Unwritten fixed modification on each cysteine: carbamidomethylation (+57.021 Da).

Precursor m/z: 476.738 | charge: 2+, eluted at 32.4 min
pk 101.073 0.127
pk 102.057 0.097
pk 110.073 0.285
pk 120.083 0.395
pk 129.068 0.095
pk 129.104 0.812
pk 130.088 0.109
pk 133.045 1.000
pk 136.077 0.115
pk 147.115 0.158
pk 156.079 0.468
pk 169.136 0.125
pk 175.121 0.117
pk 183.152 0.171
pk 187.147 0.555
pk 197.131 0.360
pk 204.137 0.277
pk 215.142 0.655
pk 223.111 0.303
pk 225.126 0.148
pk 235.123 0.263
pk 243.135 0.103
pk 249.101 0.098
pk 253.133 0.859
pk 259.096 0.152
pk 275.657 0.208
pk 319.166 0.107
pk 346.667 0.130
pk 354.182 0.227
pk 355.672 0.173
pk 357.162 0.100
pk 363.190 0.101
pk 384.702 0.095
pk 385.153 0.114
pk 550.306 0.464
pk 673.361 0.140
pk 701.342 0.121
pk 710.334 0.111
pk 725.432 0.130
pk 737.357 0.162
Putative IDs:
1. EICPVTPH: 98%
Modified residues: only the fixed ones | Share of listed intensity explained: 52% | Cleavages seen: 5 of 7 | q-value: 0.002 | Observed mass: 951.461 Da | Order taken from the database: E1-I2, P4-V5
Fragment matches:
- 156.079: y1
- 253.133: y2
- 354.182: y3
- 550.306: y5
- 275.657: y5²⁺
- 710.334: y6
- 355.672: y6²⁺
- 243.135: b2
- 235.123: y2-H2O
- 346.667: y6-H2O²⁺
- 225.126: b2-H2O
- 102.057: a1
- 215.142: a2
- 357.162: int CPV
- 110.073: imm(H)
- 133.045: imm(C(cam))

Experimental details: Experimental condition: material: bacterial cells; medium: meat simulation medium; time: exponential growth phase. Proteolysis was carried out with trypsin. Fragmentation: HCD; instrument: Q Exactive HF-X.